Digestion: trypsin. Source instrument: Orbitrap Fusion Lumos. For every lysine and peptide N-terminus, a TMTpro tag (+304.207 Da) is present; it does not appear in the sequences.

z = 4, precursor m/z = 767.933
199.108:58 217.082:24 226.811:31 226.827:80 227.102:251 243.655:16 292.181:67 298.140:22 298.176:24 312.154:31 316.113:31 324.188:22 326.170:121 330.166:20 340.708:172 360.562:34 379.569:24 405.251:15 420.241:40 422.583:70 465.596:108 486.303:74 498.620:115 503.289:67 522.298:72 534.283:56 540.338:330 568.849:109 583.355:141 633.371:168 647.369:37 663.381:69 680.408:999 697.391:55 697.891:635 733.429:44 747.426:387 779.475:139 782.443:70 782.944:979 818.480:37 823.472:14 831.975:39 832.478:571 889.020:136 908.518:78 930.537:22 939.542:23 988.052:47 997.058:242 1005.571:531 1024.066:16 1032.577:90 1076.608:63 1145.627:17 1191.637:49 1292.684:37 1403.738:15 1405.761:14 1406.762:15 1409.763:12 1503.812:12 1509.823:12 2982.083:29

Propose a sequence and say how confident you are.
{"DNIKGEEVAVLTDAPEVPPPITR": "99%"}

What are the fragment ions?
internal PE-CO (199.11), internal TD (217.08), internal PE (227.10), y4^2+ (243.66), y5^2+ (292.18), internal APE (298.14), internal LTD-H2O (312.15), internal GEE (316.11), internal PEV (326.17), internal LTD (330.17), y6^2+ (340.71), internal PPPI (405.25), b1 (420.24), y4 (486.30), y9^2+ (503.29), b2 (534.28), b4^2+ (540.34), b5^2+ (568.85), y5 (583.36), b6^2+ (633.37), b3 (647.37), y6-NH3 (663.38), y6 (680.41), b7^2+ (697.89), b8^2+ (747.43), y7 (779.48), b9^2+ (782.94), b10-H2O^2+ (823.47), b10^2+ (832.48), b11^2+ (889.02), y8 (908.52), b12-H2O^2+ (930.54), b12^2+ (939.54), b13-H2O^2+ (988.05), b13^2+ (997.06), y9 (1005.57), b14-NH3^2+ (1024.07), b14^2+ (1032.58), y10 (1076.61), b16^2+ (1145.63), y11 (1191.64), y12 (1292.68), y13 (1405.76), y13 13C (1406.76)

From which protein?
Copper-containing nitrite reductase (Bd2608, Q6MK08), residues 26 to 48.

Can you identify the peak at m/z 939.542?
Ion: b12^2+. m/z: 939.542. Corresponds to the first 12 residues (DNIKGEEVAVLT), charge 2+.

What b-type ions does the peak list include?
b1, b2, b3, b4, b5, b6, b7, b8, b9, b10, b11, b12, b13, b14 and b16.

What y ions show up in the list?
y4, y5, y6, y7, y8, y9, y10, y11, y12 and y13.